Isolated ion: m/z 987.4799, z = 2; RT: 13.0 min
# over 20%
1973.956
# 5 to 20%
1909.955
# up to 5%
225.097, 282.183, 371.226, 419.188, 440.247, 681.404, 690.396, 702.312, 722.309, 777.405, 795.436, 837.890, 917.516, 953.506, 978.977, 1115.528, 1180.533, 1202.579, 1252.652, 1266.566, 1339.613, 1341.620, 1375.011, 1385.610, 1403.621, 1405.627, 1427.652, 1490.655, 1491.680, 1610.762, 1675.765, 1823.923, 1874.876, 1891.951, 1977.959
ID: VSIALSHSGTGIEGVM[Oxidation]EDR
P(correct): 0.99
Mods: oxidation on M16 | Molecular formula: C81H136N24O31S | Share of listed intensity explained: 75% | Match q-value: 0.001 | Organism: Halobacterium salinarum | Observed mass: 1972.945 Da | Residues the ladder does not order: S2-I3, G9-T10, G11-E13, G14-M16, E17-R19
Marked peaks: 1973.956 (p), 1266.566 (y12), 1490.655 (y14), 978.977 (p-NH3^2), 702.312 (y13^2), 1115.528 (y11-CH4SO), 1874.876 (y18), 690.396 (b7-H2O), 1385.610 (y13-H2O), 371.226 (b4), 722.309 (y6), 1252.652 (b13), 282.183 (b3-H2O), 1403.621 (y13), 795.436 (b8), 953.506 (b10), 419.188 (y3), 837.890 (y16^2)

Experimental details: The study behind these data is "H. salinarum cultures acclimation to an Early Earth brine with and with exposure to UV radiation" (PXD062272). Material from Halobacterium salinarum NRC-1 was analysed. Conditions of this sample: strain: NRC-1; material: cell envelope extract; extract: cell envelope proteins, tryptic digest. Digested with trypsin. The instrument used was maXis.